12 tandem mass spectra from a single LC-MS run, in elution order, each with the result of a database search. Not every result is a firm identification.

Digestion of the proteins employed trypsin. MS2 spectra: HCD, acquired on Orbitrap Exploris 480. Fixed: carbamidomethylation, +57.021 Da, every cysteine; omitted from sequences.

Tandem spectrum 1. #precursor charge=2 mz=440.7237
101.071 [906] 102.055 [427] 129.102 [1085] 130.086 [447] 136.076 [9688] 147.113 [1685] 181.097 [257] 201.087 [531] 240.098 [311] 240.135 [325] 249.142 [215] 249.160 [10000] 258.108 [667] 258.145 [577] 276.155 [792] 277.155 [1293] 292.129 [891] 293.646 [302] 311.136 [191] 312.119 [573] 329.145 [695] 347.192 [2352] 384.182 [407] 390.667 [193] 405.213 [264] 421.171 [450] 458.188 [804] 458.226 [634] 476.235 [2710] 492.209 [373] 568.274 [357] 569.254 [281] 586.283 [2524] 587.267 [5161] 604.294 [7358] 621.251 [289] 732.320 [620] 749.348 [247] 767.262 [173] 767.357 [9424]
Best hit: LYQEAEK (99%)
Precursor error: -1.1 ppm
Order not fixed by the main ion series: none
Fragment assignments: 101.071: Q immonium, 102.055: E immonium, 129.102: y1-18, 130.086: y1-17, 136.076: Y immonium, 147.113: y1, 201.087: int. EA, 240.098: int. QE-18, 249.160: a2, 258.108: int. QE, 258.145: y2-18, 276.155: y2, 277.155: b2, 292.129: int. YQ, 293.646: y5-18(2+), 311.136: int. QEA-18, 329.145: int. QEA, 347.192: y3, 384.182: y6(2+), 405.213: b3, 421.171: int. YQE, 458.188: int. QEAE, 458.226: y4-18, 476.235: y4, 492.209: int. YQEA, 586.283: y5-18, 587.267: y5-17, 604.294: y5, 749.348: y6-18, 767.357: y6

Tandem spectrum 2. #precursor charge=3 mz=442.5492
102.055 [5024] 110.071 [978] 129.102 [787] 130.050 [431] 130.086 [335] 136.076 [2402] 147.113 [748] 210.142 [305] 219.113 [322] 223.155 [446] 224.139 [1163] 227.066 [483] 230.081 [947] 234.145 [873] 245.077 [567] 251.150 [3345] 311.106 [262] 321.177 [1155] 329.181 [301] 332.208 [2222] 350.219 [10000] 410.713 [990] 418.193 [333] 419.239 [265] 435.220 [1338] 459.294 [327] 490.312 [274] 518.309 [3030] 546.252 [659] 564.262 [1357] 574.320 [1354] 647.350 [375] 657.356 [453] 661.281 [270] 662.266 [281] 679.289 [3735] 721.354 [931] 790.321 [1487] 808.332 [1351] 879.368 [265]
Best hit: HLVPAEDENSSK (99%)
Precursor error: -0.1 ppm
Order not fixed by the main ion series: H1-L2
Fragment assignments: 102.055: E immonium, 110.071: H immonium, 129.102: y1-18, 130.086: y1-17, 147.113: y1, 223.155: a2, 224.139: b4(2+), 227.066: int. ED-18, 234.145: y2, 245.077: int. ED, 251.150: b2, 321.177: y3, 332.208: b3-18, 350.219: b3, 418.193: y4-17, 435.220: y4, 490.312: a5, 518.309: b5, 546.252: y5-18, 564.262: y5, 647.350: b6, 661.281: y6-18, 662.266: y6-17, 679.289: y6, 790.321: y7-18, 808.332: y7, 879.368: y8

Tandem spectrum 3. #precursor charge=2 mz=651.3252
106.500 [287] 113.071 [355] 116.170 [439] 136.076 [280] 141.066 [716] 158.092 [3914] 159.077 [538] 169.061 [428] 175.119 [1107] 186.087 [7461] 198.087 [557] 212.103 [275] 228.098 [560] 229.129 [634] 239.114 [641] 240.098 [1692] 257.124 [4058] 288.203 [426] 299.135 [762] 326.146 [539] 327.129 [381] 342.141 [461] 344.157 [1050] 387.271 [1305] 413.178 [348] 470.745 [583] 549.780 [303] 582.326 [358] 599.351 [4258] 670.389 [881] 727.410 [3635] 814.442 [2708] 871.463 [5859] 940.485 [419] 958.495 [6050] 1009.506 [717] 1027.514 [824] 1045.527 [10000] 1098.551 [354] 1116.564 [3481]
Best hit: NAASSGSGAPDVIR (99%)
Precursor error: -1.0 ppm
Order not fixed by the main ion series: N1-A2, P10-D11
Fragment assignments: 141.066: int. AS-18, 158.092: a2, 159.077: int. AS, 169.061: b2-17, 175.119: y1, 186.087: b2, 229.129: a3, 239.114: b3-18, 240.098: b3-17, 257.124: b3, 288.203: y2, 326.146: b4-18, 327.129: b4-17, 344.157: b4, 387.271: y3, 413.178: b5-18, 470.745: y10-18(2+), 549.780: y12-18(2+), 582.326: y5-17, 599.351: y5, 670.389: y6, 727.410: y7, 814.442: y8, 871.463: y9, 940.485: y10-18, 958.495: y10, 1027.514: y11-18, 1045.527: y11, 1098.551: y12-18, 1116.564: y12

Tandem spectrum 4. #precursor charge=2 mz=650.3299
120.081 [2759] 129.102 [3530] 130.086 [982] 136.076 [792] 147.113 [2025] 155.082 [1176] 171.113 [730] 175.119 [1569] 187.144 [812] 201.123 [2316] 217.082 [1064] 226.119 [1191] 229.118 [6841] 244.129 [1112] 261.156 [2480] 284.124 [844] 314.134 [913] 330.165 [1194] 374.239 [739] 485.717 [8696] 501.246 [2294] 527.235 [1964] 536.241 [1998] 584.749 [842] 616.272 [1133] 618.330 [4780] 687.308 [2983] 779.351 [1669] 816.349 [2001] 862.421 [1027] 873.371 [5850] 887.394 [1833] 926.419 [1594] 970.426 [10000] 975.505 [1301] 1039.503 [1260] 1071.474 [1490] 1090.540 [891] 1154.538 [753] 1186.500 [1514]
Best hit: RFQEM[+15.9949]AFLNK (90%)
Precursor error: +0.8 ppm
Order not fixed by the main ion series: R1-A6
Fragment assignments: 120.081: F immonium, 129.102: y1-18, 130.086: y1-17, 147.113: y1, 244.129: y2-17, 261.156: y2, 374.239: y3, 618.330: precursor-64(2+), 779.351: b6, 862.421: b7-64, 926.419: b7, 975.505: b8-64, 1039.503: b8
Probable co-eluting peptide: IDTPGEADYYR, charge 2, m/z 650.30; its peaks: 175.119: y1, 229.118: b2, 330.165: b3, 501.246: y3, 616.272: y4, 687.308: y5, 816.349: y6, 873.371: y7, 970.426: y8, 1071.474: y9, 1186.500: y10

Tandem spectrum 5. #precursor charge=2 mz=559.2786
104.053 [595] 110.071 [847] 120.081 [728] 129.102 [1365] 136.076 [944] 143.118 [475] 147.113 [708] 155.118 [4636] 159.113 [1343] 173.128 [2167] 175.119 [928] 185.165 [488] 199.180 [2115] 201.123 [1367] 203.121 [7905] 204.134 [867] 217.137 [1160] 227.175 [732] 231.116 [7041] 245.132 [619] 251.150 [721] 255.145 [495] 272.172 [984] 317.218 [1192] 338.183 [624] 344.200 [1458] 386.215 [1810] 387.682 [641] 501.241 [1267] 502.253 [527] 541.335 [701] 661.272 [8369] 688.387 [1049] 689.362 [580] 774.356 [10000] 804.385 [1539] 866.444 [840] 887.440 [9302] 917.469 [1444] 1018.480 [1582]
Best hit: VMIICDNPR (99%)
Precursor error: +0.6 ppm
Order not fixed by the main ion series: none
Fragment assignments: 104.053: M immonium, 175.119: y1, 199.180: int. II-28, 203.121: a2, 217.137: int. MI-28, 227.175: int. II, 231.116: b2, 245.132: int. MI, 255.145: y2-17, 272.172: y2, 344.200: b3, 386.215: y3, 387.682: y6(2+), 501.241: y4, 661.272: y5, 774.356: y6, 887.440: y7, 1018.480: y8

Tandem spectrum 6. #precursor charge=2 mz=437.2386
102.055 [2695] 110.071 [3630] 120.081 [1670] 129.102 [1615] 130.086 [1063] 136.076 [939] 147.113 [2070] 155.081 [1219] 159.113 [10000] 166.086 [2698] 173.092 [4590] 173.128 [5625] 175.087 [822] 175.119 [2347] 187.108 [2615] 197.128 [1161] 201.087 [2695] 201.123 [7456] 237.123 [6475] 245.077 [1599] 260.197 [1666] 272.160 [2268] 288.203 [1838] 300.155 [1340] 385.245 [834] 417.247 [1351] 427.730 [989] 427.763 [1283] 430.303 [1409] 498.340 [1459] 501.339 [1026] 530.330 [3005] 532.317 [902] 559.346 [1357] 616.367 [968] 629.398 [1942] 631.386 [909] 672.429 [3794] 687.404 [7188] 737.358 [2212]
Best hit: ADADAVLAK (90%)
Precursor error: +2.6 ppm
Order not fixed by the main ion series: A1-D2, V6-A8
Fragment assignments: 129.102: y1-18, 130.086: y1-17, 147.113: y1, 201.123: y2-17, 430.303: y4, 501.339: y5, 616.367: y6, 687.404: y7

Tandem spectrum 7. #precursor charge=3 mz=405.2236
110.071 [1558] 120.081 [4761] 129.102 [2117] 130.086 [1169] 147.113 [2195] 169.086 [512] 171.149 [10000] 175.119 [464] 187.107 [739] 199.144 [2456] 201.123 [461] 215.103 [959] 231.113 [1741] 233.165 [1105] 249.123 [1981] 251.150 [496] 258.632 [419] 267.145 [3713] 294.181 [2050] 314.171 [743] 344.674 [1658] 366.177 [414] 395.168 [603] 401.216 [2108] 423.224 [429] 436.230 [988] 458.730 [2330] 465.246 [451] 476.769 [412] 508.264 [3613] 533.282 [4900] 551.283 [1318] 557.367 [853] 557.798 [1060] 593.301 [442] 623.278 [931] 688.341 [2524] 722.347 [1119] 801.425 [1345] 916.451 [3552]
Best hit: VVVDLHQEFK (99%)
Precursor error: -1.1 ppm
Order not fixed by the main ion series: none
Fragment assignments: 110.071: H immonium, 120.081: F immonium, 129.102: y1-18, 130.086: y1-17, 147.113: y1, 171.149: a2, 187.107: int. VD-28, 199.144: b2, 215.103: int. VD, 251.150: int. LH, 294.181: y2, 314.171: int. VVD, 344.674: y5(2+), 366.177: int. DLH, 395.168: int. HQE, 401.216: y6(2+), 423.224: y3, 458.730: y7(2+), 465.246: int. VDLH, 508.264: y8(2+), 551.283: y4, 557.798: y9(2+), 688.341: y5, 801.425: y6, 916.451: y7

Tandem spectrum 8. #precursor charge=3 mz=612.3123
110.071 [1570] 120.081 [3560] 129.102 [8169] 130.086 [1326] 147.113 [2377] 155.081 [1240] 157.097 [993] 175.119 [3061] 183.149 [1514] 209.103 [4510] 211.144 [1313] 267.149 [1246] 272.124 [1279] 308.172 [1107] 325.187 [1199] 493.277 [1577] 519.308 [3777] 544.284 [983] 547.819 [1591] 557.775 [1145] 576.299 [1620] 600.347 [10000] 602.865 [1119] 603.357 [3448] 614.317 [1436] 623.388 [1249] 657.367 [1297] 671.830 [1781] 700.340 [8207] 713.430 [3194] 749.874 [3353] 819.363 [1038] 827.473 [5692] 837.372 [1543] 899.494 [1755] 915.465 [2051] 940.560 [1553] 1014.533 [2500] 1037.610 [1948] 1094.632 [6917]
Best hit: EDAEHLAAVSSGLHSLAK (60%)
Fragment assignments: 110.071: H immonium, 129.102: y1-18, 130.086: y1-17, 147.113: y1, 700.340: b14-18(2+), 819.363: b8-18, 837.372: b8, 899.494: y9
Probable co-eluting peptide: KGPLNLPNLTR, charge 2, m/z 611.87; its peaks: 175.119: y1, 600.347: y5, 623.388: b6, 713.430: y6, 827.473: y7, 940.560: y8, 1037.610: y9, 1094.632: y10

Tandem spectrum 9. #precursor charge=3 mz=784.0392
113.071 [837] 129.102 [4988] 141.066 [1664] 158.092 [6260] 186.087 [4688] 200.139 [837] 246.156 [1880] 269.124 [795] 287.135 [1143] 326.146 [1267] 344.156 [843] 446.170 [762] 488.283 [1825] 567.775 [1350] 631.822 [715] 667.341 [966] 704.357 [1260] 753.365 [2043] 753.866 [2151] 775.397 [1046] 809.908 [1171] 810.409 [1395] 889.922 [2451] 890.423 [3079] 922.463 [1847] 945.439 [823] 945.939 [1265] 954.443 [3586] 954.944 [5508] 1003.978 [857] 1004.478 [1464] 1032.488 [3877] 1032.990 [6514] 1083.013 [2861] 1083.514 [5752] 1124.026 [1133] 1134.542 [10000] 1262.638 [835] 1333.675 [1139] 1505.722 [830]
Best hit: NATGVECLGDAKPDFATDLEAR (99%)
Precursor error: +2.2 ppm
Order not fixed by the main ion series: N1-A2, G9-D10, P13-D14, T17-D18, L19-E20, A21-R22
Fragment assignments: 158.092: a2, 186.087: b2, 200.139: int. AK, 246.156: y2, 269.124: b3-18, 287.135: b3, 326.146: b4-18, 344.156: b4, 446.170: int. GVEC, 488.283: y4, 567.775: y10(2+), 631.822: y11(2+), 667.341: y12(2+), 704.357: y6, 753.365: y14(2+), 753.866: y14(2+)+i, 775.397: y7, 809.908: y15(2+), 810.409: y15(2+)+i, 889.922: y16(2+), 890.423: y16(2+)+i, 922.463: y8, 945.439: y17-18(2+), 945.939: y17-17(2+), 954.443: y17(2+), 954.944: y17(2+)+i, 1003.978: y18(2+), 1004.478: y18(2+)+i, 1032.488: y19(2+), 1032.990: y19(2+)+i, 1083.013: y20(2+), 1083.514: y20(2+)+i, 1134.542: y10, 1262.638: y11, 1333.675: y12, 1505.722: y14

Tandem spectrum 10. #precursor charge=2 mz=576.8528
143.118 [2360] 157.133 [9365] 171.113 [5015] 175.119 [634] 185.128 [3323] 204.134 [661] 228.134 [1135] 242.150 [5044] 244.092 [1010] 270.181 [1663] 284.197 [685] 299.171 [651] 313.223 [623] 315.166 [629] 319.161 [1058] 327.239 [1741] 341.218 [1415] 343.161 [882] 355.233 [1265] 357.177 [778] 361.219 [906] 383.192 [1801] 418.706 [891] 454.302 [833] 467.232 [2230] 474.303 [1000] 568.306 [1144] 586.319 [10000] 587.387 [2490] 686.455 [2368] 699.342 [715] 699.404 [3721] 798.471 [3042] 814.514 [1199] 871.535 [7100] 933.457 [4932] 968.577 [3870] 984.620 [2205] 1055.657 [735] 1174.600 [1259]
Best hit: AIGLVLPGLDGK (99%)
Precursor error: -0.3 ppm
Order not fixed by the main ion series: A1-I2, P7-L9, G11-K12
Fragment assignments: 157.133: a2, 185.128: b2, 204.134: y2, 242.150: b3, 270.181: int. GLV, 284.197: int. IGL, 319.161: y3, 327.239: a4, 343.161: int. GLDG, 355.233: b4, 383.192: int. PGLD, 454.302: b5, 568.306: y6-18, 586.319: y6, 699.404: y7, 798.471: y8, 968.577: y10
Probable co-eluting peptide: LGADVVGAIPHFEFTR, charge 3, m/z 576.97; its peaks: 171.113: b2, 175.119: y1, 357.177: b4, 699.342: y5, 933.457: y7, 1174.600: y10

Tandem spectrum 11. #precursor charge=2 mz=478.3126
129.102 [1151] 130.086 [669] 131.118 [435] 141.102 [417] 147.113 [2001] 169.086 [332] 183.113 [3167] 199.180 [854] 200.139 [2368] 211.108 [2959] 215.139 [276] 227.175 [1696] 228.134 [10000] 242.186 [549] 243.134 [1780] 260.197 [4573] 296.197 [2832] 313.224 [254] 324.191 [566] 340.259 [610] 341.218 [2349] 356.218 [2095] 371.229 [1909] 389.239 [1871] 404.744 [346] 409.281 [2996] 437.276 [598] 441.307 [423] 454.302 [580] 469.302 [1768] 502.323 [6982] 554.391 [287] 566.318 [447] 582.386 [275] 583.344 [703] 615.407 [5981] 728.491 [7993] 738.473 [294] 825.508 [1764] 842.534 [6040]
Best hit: VQILEILK (99%)
Precursor error: -0.8 ppm
Order not fixed by the main ion series: V1-Q2
Fragment assignments: 129.102: y1-18, 130.086: y1-17, 147.113: y1, 199.180: int. IL-28, 200.139: a2, 211.108: b2-17, 215.139: int. LE-28, 227.175: int. IL, 228.134: b2, 242.186: y2-18, 243.134: int. LE, 260.197: y2, 313.224: a3, 324.191: b3-17, 341.218: b3, 356.218: int. ILE, 437.276: b4-17, 454.302: b4, 469.302: precursor-18(2+), 502.323: y4, 566.318: b5-17, 583.344: b5, 615.407: y5, 728.491: y6

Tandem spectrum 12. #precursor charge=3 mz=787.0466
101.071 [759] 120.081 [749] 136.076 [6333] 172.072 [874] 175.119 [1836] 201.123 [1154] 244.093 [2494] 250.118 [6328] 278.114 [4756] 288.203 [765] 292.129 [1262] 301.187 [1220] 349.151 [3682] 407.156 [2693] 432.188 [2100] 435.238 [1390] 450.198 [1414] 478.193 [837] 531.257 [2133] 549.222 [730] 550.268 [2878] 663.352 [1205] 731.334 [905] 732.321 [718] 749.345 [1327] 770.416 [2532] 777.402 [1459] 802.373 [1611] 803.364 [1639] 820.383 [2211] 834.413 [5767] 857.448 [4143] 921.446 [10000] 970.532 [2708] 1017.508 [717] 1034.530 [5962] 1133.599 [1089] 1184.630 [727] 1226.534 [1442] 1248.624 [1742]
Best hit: NYATVEAAYQDVLSGNLDM[+15.9949]IR (99%)
Precursor error: +0.8 ppm
Order not fixed by the main ion series: N1-Y2, V5-A7, Y9-Q10, G15-N16
Fragment assignments: 101.071: Q immonium, 136.076: Y immonium, 172.072: int. GN, 175.119: y1, 201.123: int. TV, 244.093: int. QD, 250.118: a2, 278.114: b2, 288.203: y2, 292.129: int. YQ, 349.151: b3, 407.156: int. YQD, 432.188: b4-18, 435.238: y3, 450.198: b4, 478.193: int. AYQD, 531.257: b5-18, 550.268: y4, 663.352: y5, 731.334: b7-18, 732.321: b7-17, 749.345: b7, 770.416: y7-64, 802.373: b8-18, 803.364: b8-17, 820.383: b8, 834.413: y7, 857.448: y8-64, 921.446: y8, 970.532: y9-64, 1017.508: y9-17, 1034.530: y9, 1133.599: y10, 1184.630: y11-64, 1226.534: b11, 1248.624: y11